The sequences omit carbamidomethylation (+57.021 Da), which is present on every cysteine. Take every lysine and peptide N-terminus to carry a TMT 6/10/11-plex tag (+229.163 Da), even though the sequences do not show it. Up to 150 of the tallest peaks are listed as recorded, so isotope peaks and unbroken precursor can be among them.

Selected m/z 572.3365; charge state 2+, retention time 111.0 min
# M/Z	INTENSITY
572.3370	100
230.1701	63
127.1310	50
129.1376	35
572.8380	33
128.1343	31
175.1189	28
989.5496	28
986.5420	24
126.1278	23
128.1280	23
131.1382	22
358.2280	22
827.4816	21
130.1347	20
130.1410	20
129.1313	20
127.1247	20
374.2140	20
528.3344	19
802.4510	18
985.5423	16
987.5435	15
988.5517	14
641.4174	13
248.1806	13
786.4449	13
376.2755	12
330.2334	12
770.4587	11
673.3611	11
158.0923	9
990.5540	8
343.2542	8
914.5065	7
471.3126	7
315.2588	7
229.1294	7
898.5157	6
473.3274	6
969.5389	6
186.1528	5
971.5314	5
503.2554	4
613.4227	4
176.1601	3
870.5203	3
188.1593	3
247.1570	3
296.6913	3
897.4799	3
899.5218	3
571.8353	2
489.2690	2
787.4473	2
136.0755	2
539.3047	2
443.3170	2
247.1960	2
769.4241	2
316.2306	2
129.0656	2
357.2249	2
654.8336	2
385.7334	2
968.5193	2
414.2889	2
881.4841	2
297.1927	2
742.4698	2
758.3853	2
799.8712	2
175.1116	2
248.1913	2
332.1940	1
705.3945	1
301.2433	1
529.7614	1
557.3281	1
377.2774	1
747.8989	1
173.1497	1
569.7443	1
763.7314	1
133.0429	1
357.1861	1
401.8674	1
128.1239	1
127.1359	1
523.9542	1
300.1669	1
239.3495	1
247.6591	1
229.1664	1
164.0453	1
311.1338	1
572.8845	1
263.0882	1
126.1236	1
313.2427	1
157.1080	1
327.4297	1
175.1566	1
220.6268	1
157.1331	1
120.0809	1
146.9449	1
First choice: QLGLEGAAR
ID confidence: 0.99
Modifications: only the fixed ones | Chemical formula: C46[13C]4H87N14[15N]O15 | Intensity explained: 72% | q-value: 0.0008 | Protein: S1 RNA-binding domain-containing protein 1 (SRBD1, Q8N5C6) | Taxon: Homo sapiens
Fragment matches: 126.1236: reporter ion, 126.1278: reporter ion, 127.1247: reporter ion, 127.1310: reporter ion, 127.1359: reporter ion, 128.1239: reporter ion, 128.1280: reporter ion, 128.1343: reporter ion, 129.0656: internal GA, 129.1313: reporter ion, 129.1376: reporter ion, 130.1347: reporter ion, 130.1410: reporter ion, 131.1382: reporter ion, 157.1080: y1-H2O, 158.0923: y1-NH3, 175.1189: y1, 229.1294: y2-NH3, 230.1701: intact tag, 300.1669: y3-NH3, 330.2334: a1, 357.1861: y4-NH3, 358.2280: b1, 374.2140: y4, 443.3170: a2, 471.3126: b2, 503.2554: y5, 528.3344: b3, 572.3370: prec^2+, 572.8380: prec^2+ isotope, 613.4227: a4, 641.4174: b4, 673.3611: y7, 742.4698: a5, 769.4241: y8-NH3, 770.4587: b5, 786.4449: y8, 787.4473: y8 isotope, 827.4816: b6, 870.5203: a7, 881.4841: b7-NH3, 898.5157: b7, 899.5218: b7 isotope

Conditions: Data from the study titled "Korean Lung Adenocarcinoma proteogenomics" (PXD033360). Organism of origin: Homo sapiens. The sample: material: lung tissue; clinical group: never-smoker lung adenocarcinoma without EGFR or ALK alteration; extract: tryptic peptides, high-pH reversed-phase fraction, global proteome; fraction: 14. Digestion was done with trypsin. Mass spectrometer: Q Exactive. Fragmentation method: HCD.